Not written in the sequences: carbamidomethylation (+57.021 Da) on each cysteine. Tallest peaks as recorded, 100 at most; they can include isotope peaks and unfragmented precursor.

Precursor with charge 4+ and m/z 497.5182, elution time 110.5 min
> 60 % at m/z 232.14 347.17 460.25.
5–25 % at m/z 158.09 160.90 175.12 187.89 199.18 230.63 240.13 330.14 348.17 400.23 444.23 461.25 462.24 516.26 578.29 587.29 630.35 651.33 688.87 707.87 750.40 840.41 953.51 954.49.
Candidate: EKGFPEDKELIAGIIN(deam)GR - 0.90
Modifications: deamidation on N16 | Chemical formula: C88H143N23O29 | Mass error: +0.7 ppm | Matched intensity: 75% | Backbone bonds with an ion: 7 of 17 | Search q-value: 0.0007 | From protein: 5-methyltetrahydropteroyltriglutamate--homocysteine methyltransferase (metE, O67606) | Location: 281-298 | Protein's organism: Aquifex aeolicus | Observed mass: 1986.044 Da | Residues the ladder does not order: E1-F4, P5-L10, I11-G13
Peak annotations:
y1-NH3 158.09
y1 175.12
y4 2+ 230.63
y2 232.14
b2-H2O 240.13
y3-NH3 330.14
y3 347.17
y3 iso1 348.17
b4-H2O 444.23
y4 460.25
y4 iso1 461.25
b4 462.24
b10-H2O 2+ 578.29
b10 2+ 587.29
b13 2+ 707.87

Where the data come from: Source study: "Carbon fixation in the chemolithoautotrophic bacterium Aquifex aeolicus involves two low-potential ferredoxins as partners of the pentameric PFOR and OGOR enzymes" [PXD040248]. Origin (species): Aquifex aeolicus. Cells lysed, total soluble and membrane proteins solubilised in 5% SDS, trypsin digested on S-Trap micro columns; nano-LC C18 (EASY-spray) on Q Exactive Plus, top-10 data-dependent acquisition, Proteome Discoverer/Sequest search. Digestion enzyme: trypsin. Frag. method: HCD.